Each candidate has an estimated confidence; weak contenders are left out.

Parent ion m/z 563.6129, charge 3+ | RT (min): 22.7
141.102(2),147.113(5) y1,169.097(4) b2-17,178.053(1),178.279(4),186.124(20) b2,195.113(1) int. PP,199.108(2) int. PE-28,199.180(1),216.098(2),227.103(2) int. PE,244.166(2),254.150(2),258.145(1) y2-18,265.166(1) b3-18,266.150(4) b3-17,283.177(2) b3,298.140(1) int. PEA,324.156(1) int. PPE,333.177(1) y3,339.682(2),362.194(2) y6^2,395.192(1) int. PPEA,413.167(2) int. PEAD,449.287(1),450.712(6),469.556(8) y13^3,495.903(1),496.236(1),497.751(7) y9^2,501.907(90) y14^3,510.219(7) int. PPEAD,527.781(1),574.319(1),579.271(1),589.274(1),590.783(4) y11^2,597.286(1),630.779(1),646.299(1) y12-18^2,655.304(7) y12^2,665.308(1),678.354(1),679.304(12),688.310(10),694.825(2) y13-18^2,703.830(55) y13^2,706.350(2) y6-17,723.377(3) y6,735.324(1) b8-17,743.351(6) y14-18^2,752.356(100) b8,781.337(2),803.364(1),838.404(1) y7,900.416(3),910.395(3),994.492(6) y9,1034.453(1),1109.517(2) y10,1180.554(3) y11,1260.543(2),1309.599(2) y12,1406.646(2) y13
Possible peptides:
  GKPPEADGVDRSFGEK: secure
Calculated mass: 1687.8166 Da; Precursor mass error: +0.2 ppm; Bonds covered: 11 of 15; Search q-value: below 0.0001; Protein: Tight junction protein 1 (TJP1, Q07157); Position in protein: 1402-1417; Order not shown by the fragments: G1-K2, R11-F13, G14-E15

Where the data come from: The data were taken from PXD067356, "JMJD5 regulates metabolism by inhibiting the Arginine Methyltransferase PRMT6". Organisms in this study: Homo sapiens and Mus musculus. The sample: genotype: JMJD5 wild type. The digest was prepared with trypsin. MS instrument: Orbitrap Fusion Lumos | fragmentation: HCD.